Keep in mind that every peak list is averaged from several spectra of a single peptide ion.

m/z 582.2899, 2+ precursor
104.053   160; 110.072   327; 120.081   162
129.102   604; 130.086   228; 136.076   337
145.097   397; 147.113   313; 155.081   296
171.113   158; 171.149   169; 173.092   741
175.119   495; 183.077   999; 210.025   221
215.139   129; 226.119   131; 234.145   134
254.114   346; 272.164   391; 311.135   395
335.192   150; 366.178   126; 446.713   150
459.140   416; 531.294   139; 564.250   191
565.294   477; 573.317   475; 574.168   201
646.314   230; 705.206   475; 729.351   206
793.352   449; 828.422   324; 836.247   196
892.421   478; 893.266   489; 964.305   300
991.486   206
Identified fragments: 104.05 is immonium M, 145.10 is a2, 155.08 is b2-H2O, 173.09 is b2, 175.12 is y1, 272.16 is b3, 446.71 is y7++, 531.29 is y4, 646.31 is y5, 729.35 is y6-CH4SO, 793.35 is y6, 828.42 is y7-CH4SO, 892.42 is y7, 991.49 is y8
Hits: {"TAVVM(+15.99)DNIER": "confident, 99%"}
Mods: oxidation on M5
Monoisotopic mass: 1162.5652 Da
Matched intensity: 36%
Cleavages seen: 6 of 9
Residues the ladder does not order: T1-A2, N7-E9

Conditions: Source organism: Escherichia coli. Acquired with HCD fragmentation.